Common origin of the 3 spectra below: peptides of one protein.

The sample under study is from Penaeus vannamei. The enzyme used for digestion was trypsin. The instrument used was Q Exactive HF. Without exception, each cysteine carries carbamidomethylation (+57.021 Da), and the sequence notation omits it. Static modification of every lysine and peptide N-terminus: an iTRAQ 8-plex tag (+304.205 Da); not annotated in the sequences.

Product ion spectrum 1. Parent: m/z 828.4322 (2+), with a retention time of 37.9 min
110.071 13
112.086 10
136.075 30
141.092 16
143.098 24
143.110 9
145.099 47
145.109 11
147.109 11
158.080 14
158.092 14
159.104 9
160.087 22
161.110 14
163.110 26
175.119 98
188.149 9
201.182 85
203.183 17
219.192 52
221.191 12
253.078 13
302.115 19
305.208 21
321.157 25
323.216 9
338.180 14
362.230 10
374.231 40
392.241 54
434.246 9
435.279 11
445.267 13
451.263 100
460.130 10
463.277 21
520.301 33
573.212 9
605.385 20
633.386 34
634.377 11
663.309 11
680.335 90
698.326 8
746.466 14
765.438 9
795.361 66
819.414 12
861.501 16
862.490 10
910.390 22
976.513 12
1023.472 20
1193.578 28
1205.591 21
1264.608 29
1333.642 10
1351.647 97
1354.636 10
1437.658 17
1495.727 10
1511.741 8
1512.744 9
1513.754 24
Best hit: SAGLIDDNDIYR [99%]
Ion assignments:
112.086,imm(R-NH3)
136.075,imm(Y)
158.092,y1-NH3
175.119,y1
321.157,y2-NH3
338.180,y2
392.241,b1
434.246,y3-NH3
435.279,a2
445.267,b2-H2O
451.263,y3
460.130,internal DDND
463.277,b2
520.301,b3
633.386,b4
663.309,y5-NH3
680.335,y5
746.466,b5
795.361,y6
819.414,prec-H2O^2
861.501,b6
910.390,y7
976.513,b7
1023.472,y8
1193.578,y10
1205.591,b9
1264.608,y11

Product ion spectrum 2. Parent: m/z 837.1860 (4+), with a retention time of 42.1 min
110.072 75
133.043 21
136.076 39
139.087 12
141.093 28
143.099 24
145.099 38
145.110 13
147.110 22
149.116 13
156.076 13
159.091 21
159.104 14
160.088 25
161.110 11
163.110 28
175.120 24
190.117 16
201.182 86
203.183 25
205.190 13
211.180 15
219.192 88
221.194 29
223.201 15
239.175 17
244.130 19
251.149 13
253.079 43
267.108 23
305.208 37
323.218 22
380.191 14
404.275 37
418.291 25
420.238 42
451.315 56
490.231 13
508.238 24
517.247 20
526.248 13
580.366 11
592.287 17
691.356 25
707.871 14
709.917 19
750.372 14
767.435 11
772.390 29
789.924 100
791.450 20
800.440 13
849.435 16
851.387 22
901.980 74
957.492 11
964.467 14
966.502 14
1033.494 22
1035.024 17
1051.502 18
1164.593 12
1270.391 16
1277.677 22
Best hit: N(deam)GDVCISILHEPGDDKWGYEK [99%]
Ion assignments:
110.072,imm(H)
133.043,imm(C(cam))
136.076,imm(Y)
159.091,imm(W)
380.191,internal LHE
420.238,b1
451.315,y1
580.366,y2
592.287,b3
691.356,b4
707.871,b10^2
709.917,y6^2
767.435,y7^2
772.390,b11^2
800.440,y4
849.435,b13^2
851.387,b5
901.980,y10^2
957.492,y11-H2O^2
964.467,b6
966.502,y11^2
1033.494,b7-H2O
1035.024,y12^2
1051.502,b7
1164.593,b8
1277.677,b9

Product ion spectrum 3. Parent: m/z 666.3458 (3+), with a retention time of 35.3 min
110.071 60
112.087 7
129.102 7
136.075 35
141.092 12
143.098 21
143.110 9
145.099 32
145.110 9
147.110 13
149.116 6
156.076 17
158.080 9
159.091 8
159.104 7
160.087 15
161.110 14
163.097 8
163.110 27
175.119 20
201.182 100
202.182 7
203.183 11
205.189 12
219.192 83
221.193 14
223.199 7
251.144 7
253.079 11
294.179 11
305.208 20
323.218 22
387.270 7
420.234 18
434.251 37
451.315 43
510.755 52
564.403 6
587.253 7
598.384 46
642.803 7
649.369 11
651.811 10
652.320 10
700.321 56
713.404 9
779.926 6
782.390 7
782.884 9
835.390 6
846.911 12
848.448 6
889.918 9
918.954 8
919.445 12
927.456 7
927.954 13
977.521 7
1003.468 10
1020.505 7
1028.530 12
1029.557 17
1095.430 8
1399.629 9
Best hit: EWREDYTN(deam)FK [98%]
Ion assignments:
112.087,imm(R-NH3)
136.075,imm(Y)
159.091,imm(W)
434.251,b1
451.315,y1
510.755,b5^2
587.253,internal WRED
598.384,y2
642.803,b7^2
700.321,b8^2
713.404,y3
782.390,y9^2
977.521,y5
1003.468,b5-NH3
1020.505,b5
1399.629,b8

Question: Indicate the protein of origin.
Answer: E2 ubiquitin-conjugating enzyme (C7M84_015071, A0A423SRQ8).

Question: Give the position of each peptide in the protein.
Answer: SAGLIDDNDIYR (18-29), NGDVCISILHEPGDDKWGYEK (78-98), EWREDYTNFK (136-145).

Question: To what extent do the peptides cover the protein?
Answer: The peptides include 43 of the 158 residues of the protein (27%).